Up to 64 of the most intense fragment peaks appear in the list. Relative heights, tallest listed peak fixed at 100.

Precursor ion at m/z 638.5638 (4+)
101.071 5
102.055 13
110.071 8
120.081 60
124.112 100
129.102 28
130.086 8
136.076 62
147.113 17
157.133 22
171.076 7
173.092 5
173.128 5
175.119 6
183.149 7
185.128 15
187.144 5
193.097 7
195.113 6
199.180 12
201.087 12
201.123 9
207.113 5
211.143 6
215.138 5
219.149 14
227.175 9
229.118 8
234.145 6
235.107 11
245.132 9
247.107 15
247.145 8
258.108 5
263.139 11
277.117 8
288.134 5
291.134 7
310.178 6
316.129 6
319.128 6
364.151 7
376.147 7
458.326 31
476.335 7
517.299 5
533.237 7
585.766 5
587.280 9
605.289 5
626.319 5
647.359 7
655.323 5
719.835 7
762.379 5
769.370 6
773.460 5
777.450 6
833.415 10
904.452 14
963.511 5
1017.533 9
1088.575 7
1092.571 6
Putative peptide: VFTSSTISGGYAEYALAADHTVYK, 90%
Modified residues: none; Monoisotopic mass: 2550.2278 Da; Protein: Quinone oxidoreductase (CRYZ, Q08257); Taxon: Homo sapiens
Peak identities: 102.055 Imm-E, 110.071 Imm-H, 120.081 Imm-F, 129.102 y1-H2O, 130.086 y1-NH3, 136.076 Imm-Y, 147.113 y1, 219.149 a2, 247.145 b2, 258.108 internal AAD, 310.178 y2, 364.151 internal YAE, 605.289 b6-H2O, 626.319 y11^2, 647.359 y5, 762.379 y6, 833.415 y7, 904.452 y8, 1017.533 y9, 1088.575 y10

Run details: Source species: Homo sapiens. Experimental condition: run type: fraction series; strain: MHCC97H; material: cells; health: hepatocellular carcinoma; method: Q Exactive, data-dependent LC-MS/MS. Acquired with HCD fragmentation.